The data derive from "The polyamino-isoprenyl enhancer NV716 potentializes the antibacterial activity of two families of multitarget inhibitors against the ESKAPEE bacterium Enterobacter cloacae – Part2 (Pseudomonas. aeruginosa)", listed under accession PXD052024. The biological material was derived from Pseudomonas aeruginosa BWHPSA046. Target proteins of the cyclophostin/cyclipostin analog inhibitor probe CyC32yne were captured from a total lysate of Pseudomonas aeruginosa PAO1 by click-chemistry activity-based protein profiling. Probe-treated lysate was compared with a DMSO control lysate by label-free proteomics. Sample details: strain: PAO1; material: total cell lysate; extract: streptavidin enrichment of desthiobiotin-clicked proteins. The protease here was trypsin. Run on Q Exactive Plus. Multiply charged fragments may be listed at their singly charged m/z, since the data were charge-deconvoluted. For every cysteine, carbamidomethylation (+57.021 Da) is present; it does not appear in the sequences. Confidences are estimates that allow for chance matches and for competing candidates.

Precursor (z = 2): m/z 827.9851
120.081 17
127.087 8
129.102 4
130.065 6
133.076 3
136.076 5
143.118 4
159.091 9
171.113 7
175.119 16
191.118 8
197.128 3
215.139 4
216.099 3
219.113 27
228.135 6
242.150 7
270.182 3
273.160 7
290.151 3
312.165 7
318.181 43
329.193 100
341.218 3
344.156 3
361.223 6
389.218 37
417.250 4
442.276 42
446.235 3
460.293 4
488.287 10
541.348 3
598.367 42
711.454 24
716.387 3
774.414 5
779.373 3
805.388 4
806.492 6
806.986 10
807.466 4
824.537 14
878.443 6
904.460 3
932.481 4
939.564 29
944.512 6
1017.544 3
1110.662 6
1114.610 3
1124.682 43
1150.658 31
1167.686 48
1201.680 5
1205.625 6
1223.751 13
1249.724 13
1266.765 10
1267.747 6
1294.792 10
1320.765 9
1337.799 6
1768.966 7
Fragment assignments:
| m/z | ion |
|---|---|
| 175.119 | y1 |
| 329.193 | y3 |
| 442.276 | y4 |
| 541.348 | y5 |
| 598.367 | y6 |
| 711.454 | y7 |
| 824.537 | y8 |
| 939.564 | y9 |
| 1110.662 | y10 |
| 1167.686 | y11 |
| 1266.765 | y12 |
| 1337.799 | y13 |
| 219.113 | b2 |
| 318.181 | b3 |
| 389.218 | b4 |
| 488.287 | b5 |
| 944.512 | b9 |
| 312.165 | y3-NH3 |
| 1150.658 | y11-NH3 |
| 1249.724 | y12-NH3 |
| 1320.765 | y13-NH3 |
| 191.118 | a2 |
| 361.223 | a4 |
| 460.293 | a5 |
| 143.118 | AV-CO internal |
| 171.113 | AV internal |
| 228.135 | AVG internal |
| 242.150 | AVA internal |
| 270.182 | VAV internal |
| 341.218 | AVAV internal |
| 344.156 | GK(carb)D internal |
| 120.081 | F immonium |
Best candidate: FAVAVGK(carb)DILGVIPGR
Posterior probability: 90%
Mods: carbamylation on K7 | Elemental formula: C76H127N21O20 | Bonds covered: 13 of 15 | Protein: Transaldolase (tal, Q9I047)